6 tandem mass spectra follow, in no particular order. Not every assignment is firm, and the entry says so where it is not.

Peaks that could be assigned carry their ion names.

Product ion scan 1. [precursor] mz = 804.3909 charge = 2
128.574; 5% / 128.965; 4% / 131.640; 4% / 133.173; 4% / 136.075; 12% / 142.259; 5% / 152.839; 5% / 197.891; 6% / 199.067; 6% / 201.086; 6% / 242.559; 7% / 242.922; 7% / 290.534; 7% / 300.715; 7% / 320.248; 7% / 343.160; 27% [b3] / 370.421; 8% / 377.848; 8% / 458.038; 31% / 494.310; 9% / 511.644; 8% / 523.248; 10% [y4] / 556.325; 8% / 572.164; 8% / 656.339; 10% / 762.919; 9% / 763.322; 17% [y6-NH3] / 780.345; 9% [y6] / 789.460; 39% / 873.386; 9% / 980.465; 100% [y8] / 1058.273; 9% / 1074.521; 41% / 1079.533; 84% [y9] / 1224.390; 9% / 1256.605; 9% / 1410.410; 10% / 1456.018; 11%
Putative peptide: INDWVSLQENFDK
How sure: 90%
Calculated mass: 1606.7627 Da
Error: +2.8 ppm
Neutral mass: 1606.767 Da
Stretches of unproven order: I1-D3, S6-L7, Q8-E9, N10-K13

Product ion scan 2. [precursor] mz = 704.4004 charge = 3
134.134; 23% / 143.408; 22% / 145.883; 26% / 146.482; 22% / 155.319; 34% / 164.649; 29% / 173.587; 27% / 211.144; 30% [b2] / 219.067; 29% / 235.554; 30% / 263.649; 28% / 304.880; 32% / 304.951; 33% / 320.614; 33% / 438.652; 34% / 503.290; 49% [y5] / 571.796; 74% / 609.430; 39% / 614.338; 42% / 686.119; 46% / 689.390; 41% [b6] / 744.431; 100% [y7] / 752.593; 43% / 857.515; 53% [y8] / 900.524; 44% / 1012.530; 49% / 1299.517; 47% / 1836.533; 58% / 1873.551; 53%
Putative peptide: IPEVHIPEEPILQLASGLR
How sure: 85%
Calculated mass: 2110.1786 Da
Error: +0.3 ppm
Neutral mass: 2110.179 Da
Stretches of unproven order: I1-P2, E3-I6, P7-I11, Q13-L14, A15-R19

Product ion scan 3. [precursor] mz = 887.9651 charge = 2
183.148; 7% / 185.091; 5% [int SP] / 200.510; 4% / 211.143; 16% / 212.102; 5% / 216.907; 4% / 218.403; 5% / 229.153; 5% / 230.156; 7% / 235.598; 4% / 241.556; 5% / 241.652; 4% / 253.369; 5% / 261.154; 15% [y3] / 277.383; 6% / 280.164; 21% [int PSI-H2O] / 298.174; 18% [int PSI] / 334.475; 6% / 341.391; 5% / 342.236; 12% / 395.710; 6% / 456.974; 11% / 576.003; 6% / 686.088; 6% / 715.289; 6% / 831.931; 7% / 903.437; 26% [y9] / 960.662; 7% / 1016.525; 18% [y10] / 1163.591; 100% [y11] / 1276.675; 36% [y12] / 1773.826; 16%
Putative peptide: NSPSIIFIDELDAVGGK
How sure: 90%
Calculated mass: 1773.9149 Da
Error: +0.4 ppm
Neutral mass: 1773.916 Da
Stretches of unproven order: N1-I5, D9-V14, G15-K17

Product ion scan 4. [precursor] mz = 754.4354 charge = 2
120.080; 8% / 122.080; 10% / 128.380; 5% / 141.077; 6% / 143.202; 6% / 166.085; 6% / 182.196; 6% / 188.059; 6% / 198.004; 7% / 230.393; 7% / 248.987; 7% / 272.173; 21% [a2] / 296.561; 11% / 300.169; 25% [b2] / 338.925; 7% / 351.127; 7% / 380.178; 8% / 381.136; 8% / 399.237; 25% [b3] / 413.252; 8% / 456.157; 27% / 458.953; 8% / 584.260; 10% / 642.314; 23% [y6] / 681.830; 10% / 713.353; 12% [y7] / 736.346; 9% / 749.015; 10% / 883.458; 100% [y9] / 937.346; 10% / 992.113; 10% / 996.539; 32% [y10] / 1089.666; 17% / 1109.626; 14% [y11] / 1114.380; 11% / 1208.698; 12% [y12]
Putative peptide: WLVLIGIAPGSPER
How sure: 90%
Calculated mass: 1506.8558 Da
Error: +0.3 ppm
Neutral mass: 1506.856 Da
Stretches of unproven order: W1-L2, G6-I7, P9-R14

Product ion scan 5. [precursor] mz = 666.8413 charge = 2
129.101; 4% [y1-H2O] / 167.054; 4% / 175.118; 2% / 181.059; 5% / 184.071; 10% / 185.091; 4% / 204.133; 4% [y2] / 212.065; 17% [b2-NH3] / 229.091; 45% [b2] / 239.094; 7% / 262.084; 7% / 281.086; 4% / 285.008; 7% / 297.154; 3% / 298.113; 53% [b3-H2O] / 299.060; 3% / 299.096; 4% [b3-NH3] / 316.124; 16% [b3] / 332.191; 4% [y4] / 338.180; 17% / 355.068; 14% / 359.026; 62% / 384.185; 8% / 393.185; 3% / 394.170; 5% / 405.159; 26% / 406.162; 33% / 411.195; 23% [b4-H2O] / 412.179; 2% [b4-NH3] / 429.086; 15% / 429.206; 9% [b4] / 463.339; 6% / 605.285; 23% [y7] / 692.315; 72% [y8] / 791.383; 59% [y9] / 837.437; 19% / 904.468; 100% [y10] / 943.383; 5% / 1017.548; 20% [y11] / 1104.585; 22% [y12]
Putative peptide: NNSILVSGESGAGK
How sure: 99%
Calculated mass: 1331.6681 Da
Error: -0.0 ppm
Neutral mass: 1331.668 Da
Stretches of unproven order: G8-S10, G11-A12, G13-K14

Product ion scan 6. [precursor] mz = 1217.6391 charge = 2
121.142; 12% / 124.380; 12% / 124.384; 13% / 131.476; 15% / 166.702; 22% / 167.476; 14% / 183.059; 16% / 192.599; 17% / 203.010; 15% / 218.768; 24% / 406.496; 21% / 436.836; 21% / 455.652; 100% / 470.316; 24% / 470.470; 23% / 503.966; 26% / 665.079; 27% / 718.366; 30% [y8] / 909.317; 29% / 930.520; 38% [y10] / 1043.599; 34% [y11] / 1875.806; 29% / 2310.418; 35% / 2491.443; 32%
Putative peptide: EYNPVTETGSLSIIVLGASGDLAK
How sure: 60%
Neutral mass: 2433.264 Da

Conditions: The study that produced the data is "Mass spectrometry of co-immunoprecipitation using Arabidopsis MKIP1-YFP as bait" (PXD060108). The sample derives from Arabidopsis thaliana. Proteins were cut into peptides with trypsin. These spectra were measured on Q Exactive. These are deconvoluted peaks, so an ion of higher charge, the precursor included, can appear at its 1+ m/z.